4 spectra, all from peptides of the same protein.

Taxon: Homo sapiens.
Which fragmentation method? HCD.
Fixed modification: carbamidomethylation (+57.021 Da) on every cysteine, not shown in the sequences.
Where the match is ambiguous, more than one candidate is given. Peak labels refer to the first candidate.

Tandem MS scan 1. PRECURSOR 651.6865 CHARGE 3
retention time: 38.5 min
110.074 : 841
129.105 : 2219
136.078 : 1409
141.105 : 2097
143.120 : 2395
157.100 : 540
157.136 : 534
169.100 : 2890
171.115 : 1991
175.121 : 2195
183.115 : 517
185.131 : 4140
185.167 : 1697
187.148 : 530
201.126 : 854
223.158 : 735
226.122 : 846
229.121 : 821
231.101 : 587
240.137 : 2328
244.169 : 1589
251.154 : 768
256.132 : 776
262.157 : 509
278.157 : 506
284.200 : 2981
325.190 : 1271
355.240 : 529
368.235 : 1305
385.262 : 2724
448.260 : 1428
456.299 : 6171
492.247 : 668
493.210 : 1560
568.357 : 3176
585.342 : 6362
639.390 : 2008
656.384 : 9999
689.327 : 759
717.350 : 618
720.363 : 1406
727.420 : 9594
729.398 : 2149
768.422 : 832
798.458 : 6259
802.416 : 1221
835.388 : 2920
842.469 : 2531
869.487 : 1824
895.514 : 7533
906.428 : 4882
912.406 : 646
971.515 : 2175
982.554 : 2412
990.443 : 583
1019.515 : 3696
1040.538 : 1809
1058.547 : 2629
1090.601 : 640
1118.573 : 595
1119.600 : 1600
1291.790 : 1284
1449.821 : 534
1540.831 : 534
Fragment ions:
141.105  internal-PA-CO
143.120  internal-GL-CO
169.100  internal-PA
171.115  internal-GL
175.121  y(1)
201.126  a(2)
229.121  b(2)
240.137  internal-PAA
256.132  internal-SPA
368.235  y(3)-NH3
385.262  y(3)
448.260  y(9)++
456.299  y(4)
585.342  y(5)
656.384  y(6)
727.420  y(7)
729.398  b(7)
798.458  y(8)
842.469  b(8)
895.514  y(9)
971.515  b(9)
982.554  y(10)
1040.538  b(10)-H2O
1058.547  b(10)
Best hit: LDLKDSGLESPAAAEAPLR
Confidence: firm, 99%
Also possible: n/a

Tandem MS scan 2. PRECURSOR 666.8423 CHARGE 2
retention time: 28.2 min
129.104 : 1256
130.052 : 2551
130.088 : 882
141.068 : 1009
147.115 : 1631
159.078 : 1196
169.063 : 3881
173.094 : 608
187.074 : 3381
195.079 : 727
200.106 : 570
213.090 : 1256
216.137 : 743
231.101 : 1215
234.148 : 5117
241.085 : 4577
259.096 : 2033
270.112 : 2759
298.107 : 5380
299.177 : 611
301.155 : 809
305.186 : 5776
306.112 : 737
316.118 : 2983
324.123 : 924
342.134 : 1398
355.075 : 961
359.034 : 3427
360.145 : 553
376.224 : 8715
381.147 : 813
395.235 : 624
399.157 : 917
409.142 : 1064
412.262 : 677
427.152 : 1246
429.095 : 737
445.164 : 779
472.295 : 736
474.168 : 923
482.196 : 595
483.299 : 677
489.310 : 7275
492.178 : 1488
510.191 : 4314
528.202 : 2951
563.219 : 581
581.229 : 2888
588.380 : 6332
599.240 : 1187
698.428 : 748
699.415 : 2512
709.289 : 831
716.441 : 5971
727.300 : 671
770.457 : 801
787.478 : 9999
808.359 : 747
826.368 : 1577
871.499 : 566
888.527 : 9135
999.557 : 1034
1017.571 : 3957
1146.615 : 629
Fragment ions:
129.104  y(1)-H2O
130.088  y(1)-NH3
147.115  y(1)
159.078  a(2)
169.063  b(2)-H2O
173.094  internal-TA
187.074  b(2)
200.106  internal-AQ
213.090  internal-ET-H2O
216.137  y(2)-H2O
231.101  internal-ET
234.148  y(2)
241.085  internal-EE-H2O
259.096  internal-EE
298.107  b(3)-H2O
299.177  internal-AQV
301.155  internal-TAQ
305.186  y(3)
316.118  b(3)
342.134  internal-EET-H2O
360.145  internal-EET
376.224  y(4)
412.262  internal-AQVL
427.152  b(4)-H2O
445.164  b(4)
489.310  y(5)
528.202  b(5)-H2O
588.380  y(6)
599.240  b(6)-H2O
698.428  y(7)-H2O
699.415  y(7)-NH3
716.441  y(7)
727.300  b(7)-H2O
770.457  y(8)-NH3
787.478  y(8)
826.368  b(8)-H2O
871.499  y(9)-NH3
888.527  y(9)
999.557  y(10)-H2O
1017.571  y(10)
1146.615  y(11)
Best hit: EGEETAQVLAASK
Confidence: firm, 99%
Also possible: n/a

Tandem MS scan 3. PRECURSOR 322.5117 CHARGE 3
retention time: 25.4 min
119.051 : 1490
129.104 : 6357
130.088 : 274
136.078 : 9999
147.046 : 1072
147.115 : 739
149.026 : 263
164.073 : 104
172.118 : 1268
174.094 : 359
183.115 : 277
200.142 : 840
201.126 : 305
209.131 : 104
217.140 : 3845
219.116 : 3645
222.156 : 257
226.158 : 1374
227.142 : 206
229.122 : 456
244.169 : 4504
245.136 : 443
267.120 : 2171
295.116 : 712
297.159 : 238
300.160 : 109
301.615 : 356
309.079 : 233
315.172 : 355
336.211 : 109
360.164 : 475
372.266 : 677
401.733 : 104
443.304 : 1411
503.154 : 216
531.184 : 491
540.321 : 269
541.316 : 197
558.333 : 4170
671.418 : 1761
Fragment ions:
129.104  y(1)-H2O
130.088  y(1)-NH3
136.078  immonium Y
147.115  y(1)
200.142  internal-AK
201.126  internal-LD-CO
217.140  internal-ML-CO
222.156  y(4)++
226.158  y(2)-H2O
227.142  y(2)-NH3
229.122  internal-LD
244.169  y(2)
245.136  internal-ML
267.120  a(2)
295.116  b(2)
300.160  internal-LDA
315.172  internal-DAK
336.211  y(6)++
360.164  internal-MLD
372.266  y(3)
401.733  y(7)++
443.304  y(4)
540.321  y(5)-H2O
558.333  y(5)
671.418  y(6)
Best hit: YMLDAKPK
Confidence: firm, 99%
Also possible: n/a

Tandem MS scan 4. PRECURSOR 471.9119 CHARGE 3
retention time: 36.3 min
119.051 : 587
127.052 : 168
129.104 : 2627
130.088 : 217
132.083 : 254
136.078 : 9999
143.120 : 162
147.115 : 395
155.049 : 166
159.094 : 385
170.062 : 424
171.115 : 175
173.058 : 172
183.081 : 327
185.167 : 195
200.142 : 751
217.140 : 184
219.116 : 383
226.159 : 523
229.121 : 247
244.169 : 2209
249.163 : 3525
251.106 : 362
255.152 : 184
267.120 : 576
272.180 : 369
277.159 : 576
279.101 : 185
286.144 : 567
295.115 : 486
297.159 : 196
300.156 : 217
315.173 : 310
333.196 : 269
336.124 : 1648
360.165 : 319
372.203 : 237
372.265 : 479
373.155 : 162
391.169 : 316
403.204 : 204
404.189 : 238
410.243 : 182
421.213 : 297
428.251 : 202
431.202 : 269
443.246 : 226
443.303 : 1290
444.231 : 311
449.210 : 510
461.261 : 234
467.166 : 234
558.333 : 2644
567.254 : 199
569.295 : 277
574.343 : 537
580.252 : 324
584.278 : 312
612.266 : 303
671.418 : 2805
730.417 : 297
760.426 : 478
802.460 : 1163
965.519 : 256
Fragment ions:
129.104  y(1)-H2O
130.088  y(1)-NH3
136.078  immonium Y
143.120  internal-LG-CO
147.115  y(1)
171.115  internal-LG
173.058  internal-GD
200.142  internal-AK
226.159  y(2)-H2O
229.121  internal-LD
244.169  y(2)
249.163  a(2)
251.106  internal-DY-CO
267.120  internal-YM-CO
277.159  b(2)
279.101  internal-DY
286.144  internal-LGD
295.115  internal-YM
315.173  internal-DAK
336.124  internal-GDY
360.165  internal-MLD
372.265  y(3)
421.213  a(4)
431.202  b(4)-H2O
443.303  y(4)
449.210  b(4)
467.166  internal-GDYM
558.333  y(5)
569.295  y(10)++
671.418  y(6)
802.460  y(7)
965.519  y(8)
Best hit: YLGDYMLDAKPK
Confidence: firm, 99%
Also possible: n/a

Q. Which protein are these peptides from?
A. Ubiquitin carboxyl-terminal hydrolase MINDY-2 (MINDY2, Q8NBR6).

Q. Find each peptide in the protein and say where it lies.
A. LDLKDSGLESPAAAEAPLR (85-103), EGEETAQVLAASK (222-234), YLGDYMLDAKPK (298-309), YMLDAKPK (302-309).

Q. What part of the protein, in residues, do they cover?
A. Of the 621 residues in the protein, the peptides cover 44, or 7%.